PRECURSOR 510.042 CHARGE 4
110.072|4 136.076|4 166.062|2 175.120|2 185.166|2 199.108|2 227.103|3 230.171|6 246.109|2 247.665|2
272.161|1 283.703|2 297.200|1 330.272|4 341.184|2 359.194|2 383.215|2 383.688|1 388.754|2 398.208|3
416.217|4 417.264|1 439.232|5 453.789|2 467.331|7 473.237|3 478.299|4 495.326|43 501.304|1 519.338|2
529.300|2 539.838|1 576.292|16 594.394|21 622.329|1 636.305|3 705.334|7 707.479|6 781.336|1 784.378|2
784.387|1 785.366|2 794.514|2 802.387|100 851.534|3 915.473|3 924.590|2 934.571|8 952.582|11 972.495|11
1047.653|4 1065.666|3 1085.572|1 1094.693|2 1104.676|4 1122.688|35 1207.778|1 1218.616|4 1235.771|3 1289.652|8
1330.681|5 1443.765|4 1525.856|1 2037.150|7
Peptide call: K(tmt)HVLSGTLGIPEHTYR (prob. 95%); (tmt)-KHVLSGTLGIPEHTYR (prob. 5%)
The site of the modification is ambiguous.
Elemental formula: C89[13C]4H150N25[15N]O25 | Matched intensity: 88% | Bond coverage: 13 of 15 | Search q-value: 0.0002 | Precursor neutral mass: 2036.139 Da
Fragment ions (top candidate): 110.072 (H immonium); 136.076 (Y immonium); 175.120 (y1); 199.108 (int(PE-CO)); 227.103 (int(PE)); 230.171 (intact tag); 246.109 (int(SGT)); 272.161 (int(GTL)); 330.272 (a1); 359.194 (int(LSGT)); 388.754 (b5-H2O²⁺); 417.264 (b6-H2O²⁺); 439.232 (y3); 467.331 (a2); 478.299 (b2-NH3); 495.326 (b2); 576.292 (y4); 594.394 (b3); 622.329 (y11²⁺); 705.334 (y5); 707.479 (b4); 784.378 (y6-H2O); 785.366 (y6-NH3); 794.514 (b5); 802.387 (y6); 851.534 (b6); 915.473 (y7); 924.590 (a7); 934.571 (b7-H2O); 952.582 (b7); 972.495 (y8); 1047.653 (b8-H2O); 1065.666 (b8); 1085.572 (y9); 1094.693 (a9); 1104.676 (b9-H2O); 1122.688 (b9); 1207.778 (a10); 1235.771 (b10); 1330.681 (y12); 1443.765 (y13); 2037.150 (precursor)

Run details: Species sampled: Mus musculus. The sample: material: brain myelin; mixed conditions: wild type and FA2H knockout at 6, 13 and 17 months. Digestion enzyme: trypsin. MS used: LTQ Orbitrap Velos. The software merged each recognised isotope cluster into one peak at charge 1.